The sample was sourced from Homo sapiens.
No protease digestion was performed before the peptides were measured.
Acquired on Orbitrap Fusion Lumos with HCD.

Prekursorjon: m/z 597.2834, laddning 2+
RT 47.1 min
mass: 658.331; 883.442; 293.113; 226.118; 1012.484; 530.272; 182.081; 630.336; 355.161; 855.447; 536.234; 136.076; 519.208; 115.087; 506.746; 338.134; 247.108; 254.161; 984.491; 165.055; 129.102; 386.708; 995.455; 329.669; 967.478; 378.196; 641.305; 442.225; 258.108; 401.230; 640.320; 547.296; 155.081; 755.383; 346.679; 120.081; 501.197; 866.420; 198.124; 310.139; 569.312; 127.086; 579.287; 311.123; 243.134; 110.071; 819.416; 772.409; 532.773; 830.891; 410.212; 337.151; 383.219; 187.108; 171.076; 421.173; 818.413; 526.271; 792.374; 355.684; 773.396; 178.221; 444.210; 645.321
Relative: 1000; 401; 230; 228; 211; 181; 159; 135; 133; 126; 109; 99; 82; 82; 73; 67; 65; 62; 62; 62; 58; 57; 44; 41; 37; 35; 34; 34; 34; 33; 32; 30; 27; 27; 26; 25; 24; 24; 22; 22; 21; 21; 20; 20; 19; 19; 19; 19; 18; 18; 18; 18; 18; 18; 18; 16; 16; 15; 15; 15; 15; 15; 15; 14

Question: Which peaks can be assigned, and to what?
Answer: 182.081 -> y1; 311.123 -> y2; 536.234 -> y4; 254.161 -> b2; 401.230 -> b3; 530.272 -> b4; 658.331 -> b5; 329.669 -> b5 2+; 755.383 -> b6; 378.196 -> b6 2+; 883.442 -> b7; 442.225 -> b7 2+; 1012.484 -> b8; 506.746 -> b8 2+; 293.113 -> y2-H2O; 421.173 -> y3-H2O; 519.208 -> y4-NH3; 383.219 -> b3-H2O; 640.320 -> b5-H2O; 641.305 -> b5-NH3; 866.420 -> b7-NH3; 995.455 -> b8-NH3; 630.336 -> a5; 855.447 -> a7; 984.491 -> a8; 198.124 -> internal-QP-CO; 226.118 -> internal-QP; 258.108 -> internal-EQ; 337.151 -> internal-EQP-H2O; 355.161 -> internal-EQP; 120.081 -> F immonium; 136.076 -> Y immonium

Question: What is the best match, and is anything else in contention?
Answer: RPFEQPQEY
Certainty: near certain, 99%